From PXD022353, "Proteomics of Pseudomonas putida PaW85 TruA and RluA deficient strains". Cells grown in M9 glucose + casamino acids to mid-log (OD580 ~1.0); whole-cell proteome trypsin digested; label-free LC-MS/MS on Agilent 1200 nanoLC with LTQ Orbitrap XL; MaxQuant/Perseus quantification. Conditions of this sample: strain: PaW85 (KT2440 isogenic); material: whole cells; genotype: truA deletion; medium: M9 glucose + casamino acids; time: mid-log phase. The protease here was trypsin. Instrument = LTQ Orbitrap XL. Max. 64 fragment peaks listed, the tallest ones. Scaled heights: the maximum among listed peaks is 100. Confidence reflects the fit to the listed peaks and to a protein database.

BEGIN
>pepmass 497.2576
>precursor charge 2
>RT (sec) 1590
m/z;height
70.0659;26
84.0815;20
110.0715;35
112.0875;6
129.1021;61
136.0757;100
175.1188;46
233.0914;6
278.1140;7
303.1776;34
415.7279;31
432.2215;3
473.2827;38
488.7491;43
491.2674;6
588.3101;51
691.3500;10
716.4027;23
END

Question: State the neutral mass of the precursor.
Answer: A neutral mass of 992.501 Da follows from (m/z − 1.00728) × 2.

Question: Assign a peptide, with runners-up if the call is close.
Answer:
1. YNKDAQVR - 99%

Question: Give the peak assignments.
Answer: 175.1188 y1, 473.2827 y4, 588.3101 y5, 716.4027 y6, 415.7279 y7++, 278.1140 b2, 488.7491 prec-NH3++, 84.0815 immonium K-NH3, 112.0875 immonium R-NH3, 136.0757 immonium Y

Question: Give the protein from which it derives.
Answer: Dipeptide ABC transporter-periplasmic binding protein (dppA-I, Q88PG8), residues 226 to 233.